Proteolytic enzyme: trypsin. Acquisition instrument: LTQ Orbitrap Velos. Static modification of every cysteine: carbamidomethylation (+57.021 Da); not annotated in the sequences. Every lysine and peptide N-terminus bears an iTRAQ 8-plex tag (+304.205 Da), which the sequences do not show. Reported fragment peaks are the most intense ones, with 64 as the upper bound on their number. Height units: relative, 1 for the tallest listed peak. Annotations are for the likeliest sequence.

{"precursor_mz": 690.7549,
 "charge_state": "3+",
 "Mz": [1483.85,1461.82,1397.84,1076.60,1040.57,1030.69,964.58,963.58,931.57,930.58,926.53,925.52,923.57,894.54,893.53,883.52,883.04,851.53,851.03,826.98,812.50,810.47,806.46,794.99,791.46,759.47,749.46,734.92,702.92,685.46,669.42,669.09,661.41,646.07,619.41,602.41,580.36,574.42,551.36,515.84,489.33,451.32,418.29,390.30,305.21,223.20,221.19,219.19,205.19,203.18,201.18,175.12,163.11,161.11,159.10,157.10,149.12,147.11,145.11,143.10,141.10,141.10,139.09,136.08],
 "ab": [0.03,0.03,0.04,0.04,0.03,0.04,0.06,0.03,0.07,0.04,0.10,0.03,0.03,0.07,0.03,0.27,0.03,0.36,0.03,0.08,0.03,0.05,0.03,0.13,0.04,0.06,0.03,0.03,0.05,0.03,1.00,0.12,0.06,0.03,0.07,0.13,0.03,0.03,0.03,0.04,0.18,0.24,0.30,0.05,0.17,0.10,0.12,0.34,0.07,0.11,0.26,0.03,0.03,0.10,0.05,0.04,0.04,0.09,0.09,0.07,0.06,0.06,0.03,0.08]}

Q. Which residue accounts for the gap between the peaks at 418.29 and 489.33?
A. The two peaks differ by 71.04; this matches alanine (A), residue mass 71.04.

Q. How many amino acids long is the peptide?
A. Number of residues: 10.

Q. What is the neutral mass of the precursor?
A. That works out to 2069.243 Da: (m/z − 1.00728) × 3.

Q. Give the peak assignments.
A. 451.32 is y1 | 1030.69 is y3 | 515.84 is y3++ | 551.36 is y4++ | 661.41 is y6++ | 734.92 is y7++ | 791.46 is y8++ | 826.98 is y9++ | 418.29 is b1 | 489.33 is b2 | 602.41 is b3 | 749.46 is b4 | 1040.57 is b7 | 810.47 is b9++ | 702.92 is y7-CH4SO++ | 759.47 is y8-CH4SO++ | 794.99 is y9-CH4SO++ | 390.30 is a1 | 574.42 is a3 | 669.42 is precursor-CH4SO+++ | 136.08 is immonium Y | 305.21 is intact tag

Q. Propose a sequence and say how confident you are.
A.
* IALM[Oxidation]GYAFKK, firm

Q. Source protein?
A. UDP-glucose 6-dehydrogenase (PTTT1_LOCUS43523, A0A8J9SGH1), residues 301 to 310.

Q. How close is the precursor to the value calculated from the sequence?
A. Theory gives m/z 690.7565; the error is then -2.2 ppm.

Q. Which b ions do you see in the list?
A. b1, b2, b3, b4, b7 and b9.